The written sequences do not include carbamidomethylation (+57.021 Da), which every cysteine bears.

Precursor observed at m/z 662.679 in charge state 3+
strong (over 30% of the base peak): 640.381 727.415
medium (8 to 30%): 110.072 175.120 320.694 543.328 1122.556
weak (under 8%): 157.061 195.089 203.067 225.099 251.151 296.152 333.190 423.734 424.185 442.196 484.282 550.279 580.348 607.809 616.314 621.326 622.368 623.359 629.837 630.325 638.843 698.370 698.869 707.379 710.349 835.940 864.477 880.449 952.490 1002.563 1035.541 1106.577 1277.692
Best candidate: SDLGSLHGLAGNHSPPISAR 99%
Mods: none
Calculated mass: 1985.0079 Da
Intensity explained: 87%
Cleavages seen: 12 of 19
Source protein: Leucine-rich repeat-containing protein 36 (LRRC36, Q1X8D7)
Location: 502-521
Neutral mass: 1985.015 Da
Order not shown by the fragments: S1-D2, G4-L6, G8-L9, G11-N12, P16-I17, S18-A19
Peak identities: imm H = 110.072, y1 = 175.120, internal HG = 195.089, b2 = 203.067, internal HS = 225.099, internal LH = 251.151, y6^2+ = 320.694, y3 = 333.190, y8-H2O^2+ = 423.734, b5-H2O = 442.196, y5 = 543.328, y6-H2O = 622.368, y6-NH3 = 623.359, y13-H2O^2+ = 629.837, y13-NH3^2+ = 630.325, y13^2+ = 638.843, y6 = 640.381, y14-H2O^2+ = 698.370, y14-NH3^2+ = 698.869, y14^2+ = 707.379, b7 = 710.349, y7 = 727.415, y17^2+ = 835.940, y8 = 864.477, b9 = 880.449, y10 = 1035.541, y11 = 1106.577, b12 = 1122.556

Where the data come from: Sample organism: Homo sapiens. Which fragmentation method? HCD.